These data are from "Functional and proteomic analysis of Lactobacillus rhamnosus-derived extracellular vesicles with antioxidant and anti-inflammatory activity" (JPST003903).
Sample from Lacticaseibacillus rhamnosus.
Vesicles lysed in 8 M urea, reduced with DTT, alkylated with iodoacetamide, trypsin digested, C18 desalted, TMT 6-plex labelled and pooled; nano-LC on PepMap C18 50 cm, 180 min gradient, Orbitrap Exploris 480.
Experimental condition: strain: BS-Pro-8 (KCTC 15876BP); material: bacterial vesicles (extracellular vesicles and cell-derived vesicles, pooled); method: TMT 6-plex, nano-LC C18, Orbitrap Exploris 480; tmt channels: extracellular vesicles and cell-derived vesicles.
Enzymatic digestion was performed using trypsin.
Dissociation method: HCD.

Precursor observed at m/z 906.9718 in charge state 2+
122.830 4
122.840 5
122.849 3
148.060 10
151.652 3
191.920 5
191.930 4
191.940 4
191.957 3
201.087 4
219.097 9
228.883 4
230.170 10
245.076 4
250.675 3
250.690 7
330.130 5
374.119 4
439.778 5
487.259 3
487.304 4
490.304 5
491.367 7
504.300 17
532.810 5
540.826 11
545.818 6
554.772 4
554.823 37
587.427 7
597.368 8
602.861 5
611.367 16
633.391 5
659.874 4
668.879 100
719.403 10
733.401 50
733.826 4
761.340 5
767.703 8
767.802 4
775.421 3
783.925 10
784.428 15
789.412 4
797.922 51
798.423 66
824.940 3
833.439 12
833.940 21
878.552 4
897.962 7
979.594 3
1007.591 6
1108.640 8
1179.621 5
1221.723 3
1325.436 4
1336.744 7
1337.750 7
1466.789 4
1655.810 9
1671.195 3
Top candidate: [TMT6plex]-K[TMT6plex]SGFETIDEEAE, near certain
Modifications: a TMT 6/10/11-plex tag on the N-terminus and a TMT 6/10/11-plex tag on K1 | Monoisotopic mass: 1811.9195 Da | Precursor error: +5.3 ppm | Bonds covered: 9 of 11 | Termini: one end was not made by the enzyme
Explained peaks:
122.830 4 unknown
122.840 5 unknown
122.849 3 unknown
148.060 10 y1
151.652 3 unknown
191.920 5 unknown
191.930 4 unknown
191.940 4 unknown
191.957 3 unknown
201.087 4 y2-H2O
219.097 9 y2
228.883 4 unknown
230.170 10 intact tag
245.076 4 internal DE
250.675 3 unknown
250.690 7 unknown
330.130 5 y3-H2O
374.119 4 internal DEE
439.778 5 unknown
487.259 3 unknown
487.304 4 unknown
490.304 5 unknown
491.367 7 unknown
504.300 17 unknown
532.810 5 unknown
540.826 11 unknown
545.818 6 b6-H2O++
554.772 4 unknown
554.823 37 b6++
587.427 7 b1
597.368 8 unknown
602.861 5 unknown
611.367 16 b7++
633.391 5 unknown
659.874 4 b8-H2O++
668.879 100 b8++
719.403 10 unknown
733.401 50 b9++
733.826 4 unknown
761.340 5 unknown
767.703 8 unknown
767.802 4 unknown
775.421 3 unknown
783.925 10 unknown
784.428 15 unknown
789.412 4 b10-NH3++
797.922 51 b10++
798.423 66 b10++ 13C
824.940 3 unknown
833.439 12 b11++
833.940 21 b11++ 13C
878.552 4 b4
897.962 7 prec-H2O++
979.594 3 a5
1007.591 6 b5
1108.640 8 b6
1179.621 5 unknown
1221.723 3 b7
1325.436 4 unknown
1336.744 7 b8
1337.750 7 b8 13C
1466.789 4 unknown
1655.810 9 unknown
1671.195 3 unknown